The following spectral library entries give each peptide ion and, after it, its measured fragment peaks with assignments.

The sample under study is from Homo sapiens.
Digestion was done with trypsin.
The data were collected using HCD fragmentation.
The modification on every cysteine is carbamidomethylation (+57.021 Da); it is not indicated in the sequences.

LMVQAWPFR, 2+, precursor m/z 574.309
- 113.137 [673]
- 117.103 [896]
- 118.134 [788]
- 120.082 [845] = imm F
- 136.076 [1010]
- 163.214 [844]
- 169.134 [7041]
- 175.120 [1792] = y1
- 210.150 [1082]
- 217.137 [8638] = a2
- 228.134 [1923] = internal VQ
- 245.132 [6978] = b2
- 245.962 [961]
- 276.731 [1058]
- 284.007 [1190]
- 286.225 [876]
- 313.026 [1185]
- 337.215 [1537]
- 389.809 [1368]
- 402.214 [1886] = y3-NH3
- 419.239 [4624] = y3
- 430.612 [1071]
- 502.899 [1373]
- 605.323 [2041] = y4
- 676.359 [10000] = y5
- 804.416 [6851] = y6
- 903.488 [9688] = y7
- 1186.614 [1580]
Estimated confidence: firm, 99%